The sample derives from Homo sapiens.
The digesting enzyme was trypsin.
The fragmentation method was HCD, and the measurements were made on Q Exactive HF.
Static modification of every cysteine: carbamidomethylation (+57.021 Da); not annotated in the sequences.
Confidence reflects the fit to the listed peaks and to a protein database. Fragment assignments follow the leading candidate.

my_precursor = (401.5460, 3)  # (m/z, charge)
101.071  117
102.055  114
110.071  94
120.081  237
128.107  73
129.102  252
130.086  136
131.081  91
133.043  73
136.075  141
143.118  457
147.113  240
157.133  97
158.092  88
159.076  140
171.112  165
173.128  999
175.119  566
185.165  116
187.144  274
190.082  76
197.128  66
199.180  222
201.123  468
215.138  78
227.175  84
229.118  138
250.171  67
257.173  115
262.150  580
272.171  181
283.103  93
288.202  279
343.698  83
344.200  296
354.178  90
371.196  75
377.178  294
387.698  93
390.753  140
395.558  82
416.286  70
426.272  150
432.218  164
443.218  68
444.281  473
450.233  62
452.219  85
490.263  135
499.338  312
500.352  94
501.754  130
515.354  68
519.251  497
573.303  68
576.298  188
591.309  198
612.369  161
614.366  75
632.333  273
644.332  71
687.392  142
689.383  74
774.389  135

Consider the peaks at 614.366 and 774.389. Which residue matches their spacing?
A residue mass of 160.031, that of cysteine (C) with carbamidomethylation, matches the observed gap of 160.023.

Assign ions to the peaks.
m/z 147.113: y(1)
m/z 499.338: y(4)
m/z 250.171: y(4)++
m/z 614.366: y(5)
m/z 774.389: y(6)
m/z 387.698: y(6)++
m/z 452.219: y(7)++
m/z 501.754: y(8)++
m/z 201.123: b(2)
m/z 129.102: y(1)-H2O
m/z 130.086: y(1)-NH3
m/z 443.218: y(7)-H2O++
m/z 173.128: a(2)
m/z 102.055: E immonium
m/z 133.043: C(cam) immonium

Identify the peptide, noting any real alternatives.
SIVECDPVRK
Probability: 99%

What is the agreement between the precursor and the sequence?
The theoretical value, m/z 401.5448, yields a relative error of +3.0 ppm.

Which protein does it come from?
Kinesin-like protein KIF11 (KIF11, P52732), residues 39 to 48.

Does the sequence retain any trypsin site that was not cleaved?
The enzyme failed to cut after R9, giving a count of 1.

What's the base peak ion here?
The signal at m/z 173.128 corresponds to a(2), namely the first 2 residues (SI), charge 1+, minus CO.